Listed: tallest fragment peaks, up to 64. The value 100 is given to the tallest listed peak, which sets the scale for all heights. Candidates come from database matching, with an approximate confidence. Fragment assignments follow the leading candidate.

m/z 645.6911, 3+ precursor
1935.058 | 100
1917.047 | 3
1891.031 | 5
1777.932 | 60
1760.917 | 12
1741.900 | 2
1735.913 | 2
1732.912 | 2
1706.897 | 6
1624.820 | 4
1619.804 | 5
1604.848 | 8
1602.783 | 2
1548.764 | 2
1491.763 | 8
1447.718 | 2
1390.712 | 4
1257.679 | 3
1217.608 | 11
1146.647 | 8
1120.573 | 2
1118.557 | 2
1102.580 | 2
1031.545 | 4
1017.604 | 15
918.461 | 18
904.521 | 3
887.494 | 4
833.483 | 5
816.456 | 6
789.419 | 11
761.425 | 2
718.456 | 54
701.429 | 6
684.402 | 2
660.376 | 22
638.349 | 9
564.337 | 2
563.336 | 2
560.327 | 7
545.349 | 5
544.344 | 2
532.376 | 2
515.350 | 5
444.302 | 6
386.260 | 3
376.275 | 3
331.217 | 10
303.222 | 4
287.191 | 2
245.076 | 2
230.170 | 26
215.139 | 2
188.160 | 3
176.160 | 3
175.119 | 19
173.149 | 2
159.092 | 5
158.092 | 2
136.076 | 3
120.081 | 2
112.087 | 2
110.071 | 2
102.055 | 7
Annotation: y1 +R 175.119 | y2 +K(tmt) 532.376 | y3 +W 718.456 | y4 +D 833.483 | y5 +A 904.521 | y6 +L 1017.604 | y7 +E 1146.647 | y8++ +E 638.349 | y9 +D 1390.712 | y10 +T 1491.763 | y11 +L 1604.848 | b1 +(tmt)-T 331.217 | b2 +L 444.302 | b3 +T 545.349 | b4 +D 660.376 | b5 +E 789.419 | b6 +E 918.461 | b7 +L 1031.545 | b8 +A 1102.580 | b9 +D 1217.608 | y1-NH3 158.092 | y2-NH3 515.350 | y3-NH3 701.429 | y4-NH3 816.456 | y5-NH3 887.494 | y8-H2O 1257.679 | a1 303.222 | a5 761.425 | precursor 1935.058 | int(LT) 215.139 | int(DE) 245.076 | int(WK(tmt)) 544.344 | imm(E) 102.055 | imm(R-NH3) 112.087 | imm(W) 159.092 | cleaved tag 230.170
Ranking:
#1 (tmt)-TLTDEELADWK(tmt)R | 99%
Modifications: a TMT 6/10/11-plex tag on the N-terminus and a TMT 6/10/11-plex tag on K11
Molecular formula: C80[13C]8H141N19[15N]2O27
Monoisotopic mass: 1934.0515 Da
Bond coverage: 11 of 11
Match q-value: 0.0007
Species: Homo sapiens
Measured neutral mass: 1934.051 Da

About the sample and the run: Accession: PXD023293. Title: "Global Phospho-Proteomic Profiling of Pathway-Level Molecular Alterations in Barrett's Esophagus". Biological source: Homo sapiens. Sample conditions: material: esophageal biopsy; multiplexed: Barrett's esophagus, paired adjacent normal and non-Barrett's control biopsies. The proteins were cleaved with trypsin. Which instrument? Q Exactive HF-X. Multiply charged fragments may be listed at their singly charged m/z, since the data were charge-deconvoluted.